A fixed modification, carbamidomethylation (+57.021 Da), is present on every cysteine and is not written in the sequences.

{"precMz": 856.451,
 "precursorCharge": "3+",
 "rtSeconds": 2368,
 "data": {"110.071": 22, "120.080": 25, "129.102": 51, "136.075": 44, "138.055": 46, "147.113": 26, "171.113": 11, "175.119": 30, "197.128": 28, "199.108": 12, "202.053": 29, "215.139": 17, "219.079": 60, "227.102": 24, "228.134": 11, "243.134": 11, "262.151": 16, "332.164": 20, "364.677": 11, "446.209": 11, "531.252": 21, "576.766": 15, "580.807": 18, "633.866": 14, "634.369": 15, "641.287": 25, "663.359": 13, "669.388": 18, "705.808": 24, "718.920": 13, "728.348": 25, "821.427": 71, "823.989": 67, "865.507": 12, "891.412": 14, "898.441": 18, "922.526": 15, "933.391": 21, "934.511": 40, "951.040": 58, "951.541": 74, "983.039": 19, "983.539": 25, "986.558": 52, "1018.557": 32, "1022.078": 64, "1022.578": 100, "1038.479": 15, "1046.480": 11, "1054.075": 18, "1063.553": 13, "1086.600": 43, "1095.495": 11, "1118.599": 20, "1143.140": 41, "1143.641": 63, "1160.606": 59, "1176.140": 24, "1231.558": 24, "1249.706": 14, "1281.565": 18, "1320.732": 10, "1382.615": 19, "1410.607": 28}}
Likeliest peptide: AM(ox)LEAAGNM(ox)PIVAPLRENAAQIVR (confidence 90%)
Mods: oxidation on M2 and oxidation on M9
Molecular formula: C109H187N33O34S2
Matched intensity: 42%
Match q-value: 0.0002
Precursor neutral mass: 2566.331 Da
Order not shown by the fragments: A1-M2, G7-M9, P10-I11, P14-V23
Peaks accounted for: y20-CH4SO++ 13C (1022.578), y18-CH4SO++ 13C (951.541), y15++ (823.989), y20-CH4SO++ (1022.078), b2 (219.079), y18-CH4SO++ (951.040), y19-CH4SO++ (986.558), y21-CH4SO++ (1086.600), y19++ (1018.557), y1 (175.119), y18++ 13C (983.539), y21++ (1118.599), b3 (332.164), y18++ (983.039), y20++ (1054.075), y12++ (669.388), y11++ 13C (634.369), y11-NH3 (1249.706), y11++ (633.866), y13++ (718.920), y12-NH3 (1320.732)
Looks chimeric with: VGVNIANITDADGPDSR (2+), giving y2 (262.151), y5 (531.252), y9 (933.391), y10 (1046.480), y12 (1231.558)

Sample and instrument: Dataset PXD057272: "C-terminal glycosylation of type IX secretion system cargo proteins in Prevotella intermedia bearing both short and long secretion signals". Organism(s): Prevotella intermedia ATCC 25611 = DSM 20706. Sample details: strain: ATCC 25611; medium: brain-heart infusion and tryptic soy broth with hemin, vitamin K and cysteine; time: 24 h growth. Enzymatic digestion was performed using trypsin. The data come from Orbitrap Fusion Lumos.